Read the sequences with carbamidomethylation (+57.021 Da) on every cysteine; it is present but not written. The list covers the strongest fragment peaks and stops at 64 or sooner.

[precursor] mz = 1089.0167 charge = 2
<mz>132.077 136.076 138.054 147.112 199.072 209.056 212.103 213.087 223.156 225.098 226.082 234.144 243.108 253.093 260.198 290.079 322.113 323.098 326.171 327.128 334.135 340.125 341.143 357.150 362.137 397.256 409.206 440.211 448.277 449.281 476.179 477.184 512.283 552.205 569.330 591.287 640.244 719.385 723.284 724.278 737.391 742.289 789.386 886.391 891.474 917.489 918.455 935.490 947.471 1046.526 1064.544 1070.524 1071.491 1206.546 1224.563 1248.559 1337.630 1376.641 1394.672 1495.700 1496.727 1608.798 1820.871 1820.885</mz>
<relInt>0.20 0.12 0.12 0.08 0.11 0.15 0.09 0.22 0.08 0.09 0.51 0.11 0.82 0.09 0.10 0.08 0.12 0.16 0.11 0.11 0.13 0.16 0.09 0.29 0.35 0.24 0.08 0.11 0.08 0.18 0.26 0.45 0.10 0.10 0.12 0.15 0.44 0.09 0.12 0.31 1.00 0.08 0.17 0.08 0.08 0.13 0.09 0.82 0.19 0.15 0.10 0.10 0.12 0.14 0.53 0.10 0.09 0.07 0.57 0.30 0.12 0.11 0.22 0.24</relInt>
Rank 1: NQNPDLTGLCEPTPQDHIK
Probability correct: 99%
Modified residues: only the fixed ones | Molecular formula: C91H145N27O33S | Monoisotopic mass: 2176.0219 Da | Precursor mass error: -1.4 ppm | Explained intensity: 61% | Cleavages seen: 13 of 18 | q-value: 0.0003 | Order not shown by the fragments: N1-Q2, P4-D5, G8-L9, P12-T13, P14-Q15
Peak identities: y1 147.112 | NP internal 212.103 | PD internal 213.087 | b2-H2O 225.098 | b2-NH3 226.082 | b2 243.108 | DH internal 253.093 | y2 260.198 | CE internal 290.079 | PDL internal 326.171 | NPD internal 327.128 | b3-NH3 340.125 | PQD internal 341.143 | b3 357.150 | y3 397.256 | NPDL internal 440.211 | y4 512.283 | b5-NH3 552.205 | PQDHI internal 591.287 | y6-H2O 719.385 | y6 737.391 | y8-H2O 917.489 | y8-NH3 918.455 | y8 935.490 | y9-H2O 1046.526 | y9 1064.544 | y10-H2O 1206.546 | y10 1224.563 | y12-H2O 1376.641 | y12 1394.672 | y13 1495.700 | y14 1608.798 | y16 1820.885

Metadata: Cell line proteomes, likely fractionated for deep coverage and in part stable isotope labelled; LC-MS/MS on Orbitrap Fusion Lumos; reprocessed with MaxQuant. Cleaved with trypsin. Tandem mass spectra were obtained on Orbitrap Fusion Lumos.